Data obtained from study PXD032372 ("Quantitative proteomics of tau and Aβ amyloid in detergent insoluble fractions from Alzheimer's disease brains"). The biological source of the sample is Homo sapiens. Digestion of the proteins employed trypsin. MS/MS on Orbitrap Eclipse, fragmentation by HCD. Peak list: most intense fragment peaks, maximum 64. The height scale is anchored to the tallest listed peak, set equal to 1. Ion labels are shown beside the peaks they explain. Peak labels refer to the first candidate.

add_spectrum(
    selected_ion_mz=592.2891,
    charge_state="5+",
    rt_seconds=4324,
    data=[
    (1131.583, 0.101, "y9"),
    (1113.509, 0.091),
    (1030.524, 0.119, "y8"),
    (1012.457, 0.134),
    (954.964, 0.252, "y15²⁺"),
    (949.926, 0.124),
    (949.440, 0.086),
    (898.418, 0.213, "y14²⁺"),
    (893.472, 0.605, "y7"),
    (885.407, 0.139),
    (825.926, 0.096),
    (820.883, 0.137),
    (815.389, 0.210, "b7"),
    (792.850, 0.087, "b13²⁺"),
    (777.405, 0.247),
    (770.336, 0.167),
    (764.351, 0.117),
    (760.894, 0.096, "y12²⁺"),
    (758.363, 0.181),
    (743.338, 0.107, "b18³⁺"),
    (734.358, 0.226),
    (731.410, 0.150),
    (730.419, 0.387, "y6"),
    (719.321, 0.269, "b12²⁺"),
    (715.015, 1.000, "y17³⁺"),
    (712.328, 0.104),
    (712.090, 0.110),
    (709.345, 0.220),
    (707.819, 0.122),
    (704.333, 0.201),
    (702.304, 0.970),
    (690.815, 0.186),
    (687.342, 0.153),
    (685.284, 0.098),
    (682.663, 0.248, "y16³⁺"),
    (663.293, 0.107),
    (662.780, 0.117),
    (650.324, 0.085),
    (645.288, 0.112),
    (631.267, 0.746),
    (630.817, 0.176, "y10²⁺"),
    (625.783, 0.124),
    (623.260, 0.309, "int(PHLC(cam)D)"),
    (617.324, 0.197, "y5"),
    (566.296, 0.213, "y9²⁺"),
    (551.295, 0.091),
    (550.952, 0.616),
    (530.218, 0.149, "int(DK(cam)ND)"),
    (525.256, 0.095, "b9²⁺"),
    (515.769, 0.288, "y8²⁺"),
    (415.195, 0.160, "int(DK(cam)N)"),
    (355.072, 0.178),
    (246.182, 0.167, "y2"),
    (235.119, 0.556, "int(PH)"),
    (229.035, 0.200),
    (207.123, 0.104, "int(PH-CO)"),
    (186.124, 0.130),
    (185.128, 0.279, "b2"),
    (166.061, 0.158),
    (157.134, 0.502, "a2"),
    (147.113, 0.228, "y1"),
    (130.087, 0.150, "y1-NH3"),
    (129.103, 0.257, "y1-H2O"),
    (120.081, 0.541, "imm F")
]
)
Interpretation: LATDK(cam)NDPHLC(cam)DFIETHYLNEQVK
Estimated probability: 0.30
Alternative assignments: LATDKNDPH(cam)LC(cam)DFIETHYLNEQVK - 0.15; LATDKND(cam)PHLC(cam)DFIETHYLNEQVK - 0.10; LATD(cam)KNDPHLC(cam)DFIETHYLNEQVK - 0.10